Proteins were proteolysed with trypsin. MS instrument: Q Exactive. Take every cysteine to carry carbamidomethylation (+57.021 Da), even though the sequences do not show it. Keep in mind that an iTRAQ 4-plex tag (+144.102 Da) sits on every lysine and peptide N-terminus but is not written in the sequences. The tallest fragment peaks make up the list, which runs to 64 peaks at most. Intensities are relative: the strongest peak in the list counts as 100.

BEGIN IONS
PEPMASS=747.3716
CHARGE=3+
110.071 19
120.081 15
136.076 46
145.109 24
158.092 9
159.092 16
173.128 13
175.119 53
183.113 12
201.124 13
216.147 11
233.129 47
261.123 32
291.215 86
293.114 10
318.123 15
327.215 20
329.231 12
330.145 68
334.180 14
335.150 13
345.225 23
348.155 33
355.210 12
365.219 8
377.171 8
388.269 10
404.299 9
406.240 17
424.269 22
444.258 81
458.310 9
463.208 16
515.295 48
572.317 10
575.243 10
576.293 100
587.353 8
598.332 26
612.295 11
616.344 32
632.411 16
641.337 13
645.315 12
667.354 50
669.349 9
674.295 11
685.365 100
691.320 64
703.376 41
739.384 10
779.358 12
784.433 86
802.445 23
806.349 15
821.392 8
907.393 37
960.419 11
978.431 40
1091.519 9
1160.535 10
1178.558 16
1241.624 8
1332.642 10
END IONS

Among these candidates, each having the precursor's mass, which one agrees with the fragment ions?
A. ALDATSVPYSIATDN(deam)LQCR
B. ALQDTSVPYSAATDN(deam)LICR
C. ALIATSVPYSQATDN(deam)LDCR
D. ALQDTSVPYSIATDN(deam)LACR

ALDATSVPYSIATDN(deam)LQCR, listed as A. In terms of matched b and y ions, the counts are 17 for A, 6 for B, 4 for C and 6 for D.

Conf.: almost certain, 99%
Labelled peaks:
685.365 → b6-H2O
576.293 → y4
784.433 → b7-H2O
444.258 → b3
330.145 → int PYS-H2O
691.320 → y5
175.119 → y1
515.295 → b4
233.129 → int PY-CO
136.076 → immonium Y
703.376 → b6
978.431 → y8
907.393 → y7
348.155 → int PYS
616.344 → b5
261.123 → int PY
598.332 → b5-H2O
145.109 → tag ion
802.445 → b7
463.208 → y3
1178.558 → y10
318.123 → y2-NH3
806.349 → y6
201.124 → int SI
173.128 → int SI-CO
335.150 → y2
329.231 → b2
183.113 → int SI-H2O
960.419 → y8-H2O
674.295 → y5-NH3
216.147 → b1
1160.535 → y10-H2O
158.092 → y1-NH3
1091.519 → y9